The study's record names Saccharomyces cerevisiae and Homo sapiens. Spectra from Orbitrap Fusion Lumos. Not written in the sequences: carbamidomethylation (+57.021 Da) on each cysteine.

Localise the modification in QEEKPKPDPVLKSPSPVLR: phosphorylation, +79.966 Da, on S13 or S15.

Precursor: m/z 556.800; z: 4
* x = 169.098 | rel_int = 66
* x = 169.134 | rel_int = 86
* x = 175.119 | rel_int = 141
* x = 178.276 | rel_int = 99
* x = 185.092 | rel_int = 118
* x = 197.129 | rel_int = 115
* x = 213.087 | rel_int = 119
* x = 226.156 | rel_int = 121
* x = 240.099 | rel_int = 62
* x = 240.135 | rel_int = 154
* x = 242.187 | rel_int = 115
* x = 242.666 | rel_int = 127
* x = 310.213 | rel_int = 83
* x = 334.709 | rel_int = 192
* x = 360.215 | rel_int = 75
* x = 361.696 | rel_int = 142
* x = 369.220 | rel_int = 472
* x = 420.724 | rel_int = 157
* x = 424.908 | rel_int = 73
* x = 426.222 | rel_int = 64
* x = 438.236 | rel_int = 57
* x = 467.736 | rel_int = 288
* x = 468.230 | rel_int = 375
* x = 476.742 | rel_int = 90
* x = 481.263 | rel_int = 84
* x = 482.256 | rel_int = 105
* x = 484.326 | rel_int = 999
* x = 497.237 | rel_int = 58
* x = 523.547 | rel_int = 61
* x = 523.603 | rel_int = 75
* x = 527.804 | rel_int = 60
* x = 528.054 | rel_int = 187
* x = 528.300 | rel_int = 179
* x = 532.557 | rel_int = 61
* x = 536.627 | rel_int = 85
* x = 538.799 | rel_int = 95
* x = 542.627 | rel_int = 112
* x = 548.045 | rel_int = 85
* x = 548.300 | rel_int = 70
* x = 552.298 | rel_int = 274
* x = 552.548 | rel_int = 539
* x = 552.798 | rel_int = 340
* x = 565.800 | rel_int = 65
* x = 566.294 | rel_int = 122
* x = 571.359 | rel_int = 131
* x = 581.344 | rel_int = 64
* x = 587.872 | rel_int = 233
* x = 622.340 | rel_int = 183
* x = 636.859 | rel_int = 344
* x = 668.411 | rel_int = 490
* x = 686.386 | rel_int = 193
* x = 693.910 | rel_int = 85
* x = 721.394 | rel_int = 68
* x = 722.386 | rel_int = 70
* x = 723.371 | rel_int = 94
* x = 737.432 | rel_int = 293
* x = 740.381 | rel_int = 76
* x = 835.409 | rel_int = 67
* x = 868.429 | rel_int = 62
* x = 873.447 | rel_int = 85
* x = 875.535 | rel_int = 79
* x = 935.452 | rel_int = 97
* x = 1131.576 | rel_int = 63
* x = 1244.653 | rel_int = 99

The modification is placed on S13, which gives QEEKPKPDPVLKS(ph)PSPVLR. The fragment evidence, y6^2 at 334.709, y5 at 571.359 and y6 at 668.411, agrees with S13 but not with S15.

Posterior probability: 99%
Identified fragments:
mz,ion
175.119,y1
484.326,y4
242.666,y4^2
571.359,y5
668.411,y6
334.709,y6^2
835.409,y7
482.256,y8^2
538.799,y9^2
636.859,y11^2
424.908,y11^3
476.742,b8^2
737.432,y7-H3PO4
369.220,y7-H3PO4^2
587.872,y11-H3PO4^2
693.910,y13-H3PO4^2
240.099,b2-H2O
497.237,b4-H2O
722.386,b6-H2O
723.371,b6-NH3
361.696,b6-H2O^2
935.452,b8-NH3
467.736,b8-H2O^2
468.230,b8-NH3^2
1131.576,b10-NH3
565.800,b10-H2O^2
566.294,b10-NH3^2
1244.653,b11-NH3
622.340,b11-H2O^2
686.386,b12-H2O^2
552.298,parent-H2O^4
552.548,parent-NH3^4
169.134,int(PV-CO)
185.092,int(PS)
197.129,int(PV)
213.087,int(PD)
226.156,int(KP)
242.187,int(LK)
310.213,int(PVL)
438.236,int(PKPD)
552.798,parent-NH3^4 13C